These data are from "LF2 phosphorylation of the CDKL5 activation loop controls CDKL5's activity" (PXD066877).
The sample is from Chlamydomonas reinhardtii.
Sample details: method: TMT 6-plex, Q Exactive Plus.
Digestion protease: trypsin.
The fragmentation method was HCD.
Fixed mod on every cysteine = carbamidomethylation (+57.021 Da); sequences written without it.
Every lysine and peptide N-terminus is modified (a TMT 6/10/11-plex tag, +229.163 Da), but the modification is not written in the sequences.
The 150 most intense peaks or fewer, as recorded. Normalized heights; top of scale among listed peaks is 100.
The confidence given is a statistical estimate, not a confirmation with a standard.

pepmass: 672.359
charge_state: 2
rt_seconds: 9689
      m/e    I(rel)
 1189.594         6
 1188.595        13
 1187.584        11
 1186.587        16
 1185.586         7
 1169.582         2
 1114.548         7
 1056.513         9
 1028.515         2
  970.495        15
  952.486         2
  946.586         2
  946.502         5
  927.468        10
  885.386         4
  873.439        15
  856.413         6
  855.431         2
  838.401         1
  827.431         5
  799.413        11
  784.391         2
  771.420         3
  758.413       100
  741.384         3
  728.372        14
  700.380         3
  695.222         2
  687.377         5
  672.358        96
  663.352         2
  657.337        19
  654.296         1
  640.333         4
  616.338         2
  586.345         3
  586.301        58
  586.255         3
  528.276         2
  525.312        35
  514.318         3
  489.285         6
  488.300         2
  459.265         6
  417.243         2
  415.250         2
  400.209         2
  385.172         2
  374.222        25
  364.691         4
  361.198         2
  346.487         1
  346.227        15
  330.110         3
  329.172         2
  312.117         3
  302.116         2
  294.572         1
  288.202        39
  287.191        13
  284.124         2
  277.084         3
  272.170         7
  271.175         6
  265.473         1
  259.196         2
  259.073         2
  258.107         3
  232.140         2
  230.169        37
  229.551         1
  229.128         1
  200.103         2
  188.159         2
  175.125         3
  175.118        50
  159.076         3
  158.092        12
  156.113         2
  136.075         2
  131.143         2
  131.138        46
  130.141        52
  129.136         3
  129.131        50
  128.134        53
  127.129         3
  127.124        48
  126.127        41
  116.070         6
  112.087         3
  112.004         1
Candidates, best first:
- GSPDAAAQELR [confident, 99%]
Modifications: only the fixed ones; Chemical formula: C53[13C]4H95N16[15N]O20; Intensity explained: 81%; Bond coverage: 10 of 10; Source protein: Uncharacterized protein (CHLRE_04g217914v5, A0A2K3DTF4); Measured neutral mass: 1342.703 Da
Matched peaks: 112.087 = immonium R-NH3, 126.127 = reporter, 127.124 = reporter, 127.129 = reporter, 128.134 = reporter, 129.131 = reporter, 129.136 = reporter, 130.141 = reporter, 131.138 = reporter, 131.143 = reporter, 158.092 = y1-NH3, 175.118 = y1, 200.103 = int AQ, 230.169 = whole tag, 258.107 = int QE, 259.196 = a1, 271.175 = y2-NH3, 284.124 = int PDA, 287.191 = b1, 288.202 = y2, 346.227 = a2, 374.222 = b2, 417.243 = y3, 528.276 = y4-NH3, 586.301 = b4, 616.338 = y5, 657.337 = b5, 663.352 = precursor-H2O^2, 672.358 = precursor^2, 687.377 = y6, 700.380 = a6, 728.372 = b6, 741.384 = y7-NH3, 758.413 = y7, 771.420 = a7, 799.413 = b7, 855.431 = y8-H2O, 856.413 = y8-NH3, 873.439 = y8, 927.468 = b8, 952.486 = y9-H2O, 970.495 = y9, 1028.515 = a9, 1056.513 = b9